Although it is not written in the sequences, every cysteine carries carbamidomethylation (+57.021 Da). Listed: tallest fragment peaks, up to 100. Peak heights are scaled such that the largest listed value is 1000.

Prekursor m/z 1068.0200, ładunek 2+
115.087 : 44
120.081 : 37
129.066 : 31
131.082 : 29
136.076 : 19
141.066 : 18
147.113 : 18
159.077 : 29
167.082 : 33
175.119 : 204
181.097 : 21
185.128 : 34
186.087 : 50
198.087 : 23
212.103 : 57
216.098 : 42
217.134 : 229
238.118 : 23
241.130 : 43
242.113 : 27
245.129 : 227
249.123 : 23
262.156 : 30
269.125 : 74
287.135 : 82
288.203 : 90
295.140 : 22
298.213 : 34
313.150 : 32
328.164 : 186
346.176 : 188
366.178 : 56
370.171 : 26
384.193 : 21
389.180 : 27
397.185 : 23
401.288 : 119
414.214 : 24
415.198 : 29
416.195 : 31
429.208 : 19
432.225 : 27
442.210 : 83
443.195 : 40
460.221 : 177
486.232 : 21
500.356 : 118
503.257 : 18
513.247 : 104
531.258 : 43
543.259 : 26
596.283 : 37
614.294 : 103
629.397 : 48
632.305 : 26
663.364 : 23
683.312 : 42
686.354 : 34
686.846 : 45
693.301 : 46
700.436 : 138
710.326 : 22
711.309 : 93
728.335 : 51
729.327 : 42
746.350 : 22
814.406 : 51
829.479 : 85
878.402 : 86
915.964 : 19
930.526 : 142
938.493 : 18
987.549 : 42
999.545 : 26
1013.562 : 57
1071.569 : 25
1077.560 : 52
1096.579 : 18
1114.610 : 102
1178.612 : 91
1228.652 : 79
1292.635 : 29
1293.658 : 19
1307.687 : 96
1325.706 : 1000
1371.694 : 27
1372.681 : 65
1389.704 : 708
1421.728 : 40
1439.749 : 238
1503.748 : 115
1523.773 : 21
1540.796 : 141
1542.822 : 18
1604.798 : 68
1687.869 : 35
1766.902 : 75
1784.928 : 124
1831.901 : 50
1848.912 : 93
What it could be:
1. AGGTPFTNPNTM[Oxidation]TEAEVIIR (prob. 0.90)
Modified residues: oxidation on M12
Elemental formula: C91H147N25O32S
Monoisotopic mass: 2134.0365 Da
Mass error: -5.2 ppm
Matched intensity: 80%
Bonds covered: 17 of 19
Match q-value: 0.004
Measured neutral mass: 2134.025 Da
Labelled peaks:
- 1325.706: y12-CH4SO
- 1389.704: y12
- 1439.749: y13-CH4SO
- 217.134: internal PF-CO
- 245.129: internal PF
- 175.119: y1
- 346.176: internal TPF
- 328.164: internal TPF-H2O
- 460.221: internal PFTN
- 930.526: y8
- 1540.796: y14-CH4SO
- 700.436: y6
- 1784.928: y16-CH4SO
- 401.288: y3
- 500.356: y4
- 1503.748: y13
- 513.247: b6-H2O
- 614.294: b7-H2O
- 1114.610: y10-CH4SO
- 1848.912: y16
- 1178.612: y10
- 288.203: y2
- 829.479: y7
- 287.135: b4
- 1228.652: y11-CH4SO
- 269.125: b4-H2O
- 1604.798: y14
- 1372.681: y12-NH3
- 212.103: internal NP
- 1013.562: y9-CH4SO
- 366.178: b5-H2O
- 1077.560: y9
- 728.335: b8-H2O
- 1831.901: y16-NH3
- 186.087: b3
- 629.397: y5
- 686.846: y12-NH3^2+
- 531.258: b6
- 216.098: internal TN
- 729.327: b8-NH3
- 120.081: immonium F
- 1687.869: y15-CH4SO
- 686.354: y12-H2O^2+
- 313.150: internal TNP
- 129.066: b2
- 131.082: internal GT-CO
- 159.077: internal GT
- 1371.694: y12-H2O
- 632.305: b7
- 249.123: internal FT
- 198.087: internal TN-H2O
- 295.140: internal TNP-H2O
- 746.350: b8
- 384.193: b5
- 915.964: y16-H2O^2+
- 503.257: a6
- 141.066: internal GT-H2O

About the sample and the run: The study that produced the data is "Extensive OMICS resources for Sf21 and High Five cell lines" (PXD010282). Species in the dataset: Spodoptera frugiperda and Trichoplusia ni. Recorded for this sample: strain: Sf21; material: cells; extract: tryptic peptides, high pH reversed-phase prefractionated; method: MaxQuant Andromeda peak list, HCD FTMS. Digestion of the proteins employed trypsin. Charge deconvolution was applied to those fragments whose charge was readable.